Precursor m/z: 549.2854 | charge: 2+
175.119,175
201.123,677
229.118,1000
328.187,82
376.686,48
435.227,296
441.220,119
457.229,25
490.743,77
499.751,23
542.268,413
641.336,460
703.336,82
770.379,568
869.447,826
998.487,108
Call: VEVEVTHER, probability 99%
Molecular formula: C46H76N14O17
Monoisotopic mass: 1096.5513 Da
Precursor error: +4.5 ppm
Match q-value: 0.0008
Measured neutral mass: 1096.556 Da
Order taken from the database: H7-E8
Assigned peaks: b2 = 229.118, y7 = 869.447, a2 = 201.123, y6 = 770.379, y5 = 641.336, y4 = 542.268, y7 2+ = 435.227, y1 = 175.119, y3 = 441.220, y8 = 998.487, b3 = 328.187, y8-H2O 2+ = 490.743, y6-H2O 2+ = 376.686, b4 = 457.229, y8 2+ = 499.751

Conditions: Protein cleavage by trypsin. Instrument for these spectra: Q Exactive.